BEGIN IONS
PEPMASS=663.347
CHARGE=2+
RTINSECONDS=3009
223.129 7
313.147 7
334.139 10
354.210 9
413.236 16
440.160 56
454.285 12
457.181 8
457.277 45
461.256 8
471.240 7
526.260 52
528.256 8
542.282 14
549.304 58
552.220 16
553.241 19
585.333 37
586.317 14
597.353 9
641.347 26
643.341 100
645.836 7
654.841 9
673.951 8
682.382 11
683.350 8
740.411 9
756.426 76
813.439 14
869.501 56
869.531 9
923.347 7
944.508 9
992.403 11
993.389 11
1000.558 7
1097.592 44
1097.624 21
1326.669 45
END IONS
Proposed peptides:
1) NNPMLIGEPGVGK (99%)
PTMs: none | Calculated monoisotopic mass: 1324.6809 Da | Explained intensity: 57% | Backbone bonds with an ion: 7 of 12 | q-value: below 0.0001 | Protein match: Chaperone protein ClpB (clpB, A0A1J7CHJ3) | Protein positions: 198-210 | Protein's organism: Flavobacterium johnsoniae | Neutral mass: 1324.679 Da | Stretches of unproven order: P9-K13
Identified fragments: 413.24 LIGE internal, 440.16 b4-NH3, 457.18 b4, 457.28 y5, 549.30 y11++, 553.24 b5-NH3, 586.32 y6, 643.34 y7, 654.84 precursor-NH3++, 683.35 b6, 756.43 y8, 869.50 y9, 1000.56 y10, 1097.59 y11

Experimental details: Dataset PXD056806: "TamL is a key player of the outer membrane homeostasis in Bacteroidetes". Source organism: Flavobacterium johnsoniae. Proteins were cut into peptides with trypsin. Instrument of acquisition: timsTOF Pro.